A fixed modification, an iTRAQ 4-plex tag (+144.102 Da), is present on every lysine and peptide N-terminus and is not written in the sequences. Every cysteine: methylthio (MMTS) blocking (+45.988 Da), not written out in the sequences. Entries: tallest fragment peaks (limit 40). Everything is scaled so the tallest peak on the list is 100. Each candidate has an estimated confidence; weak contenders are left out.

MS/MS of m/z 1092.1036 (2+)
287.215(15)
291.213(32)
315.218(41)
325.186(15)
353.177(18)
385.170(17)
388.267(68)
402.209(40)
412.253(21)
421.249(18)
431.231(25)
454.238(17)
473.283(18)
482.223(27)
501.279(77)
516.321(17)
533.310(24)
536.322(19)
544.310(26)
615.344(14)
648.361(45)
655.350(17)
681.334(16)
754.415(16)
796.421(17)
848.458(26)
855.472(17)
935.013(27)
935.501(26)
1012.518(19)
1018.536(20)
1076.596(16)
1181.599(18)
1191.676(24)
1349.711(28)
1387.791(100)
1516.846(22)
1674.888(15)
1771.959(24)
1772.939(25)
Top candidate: GLPPSAEPVVATVSALEFVR 90%
Mods: only the fixed ones; Formula: C97[13C]3H163N24[15N]O29; Monoisotopic mass: 2182.2120 Da; Explained intensity: 32%; Backbone bonds with an ion: 7 of 19; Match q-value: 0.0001; Protein match: Heavy metal-binding domain-containing protein (DN052_15685, A0A2W1K0G3); Organism: Acidithiobacillus ferrooxidans; Neutral mass: 2182.193 Da; Order taken from the database: G1-L2, S5-A6, P8-V9, V10-E17, F18-R20
Peaks accounted for:
a2+	287.215
b2+	315.218
internal PSAE	385.170
y3+	421.249
internal PPSAE	482.223
b7+	796.421
y18++	935.013
y11+	1191.676
y13+	1387.791
y14+	1516.846
y16+	1674.888
y17+	1771.959

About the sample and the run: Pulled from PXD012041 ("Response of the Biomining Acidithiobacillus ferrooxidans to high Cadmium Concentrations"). The sample analysed here came from Acidithiobacillus ferrooxidans ATCC 53993. Recorded for this sample: strain: ATCC 53993; material: cells; itraq mix: control (114), adapted to 100 mM CdSO4 (115), 60 min shock in 75 mM CdSO4 (116). Protease: trypsin. Mass spectrometer used: TripleTOF 5600.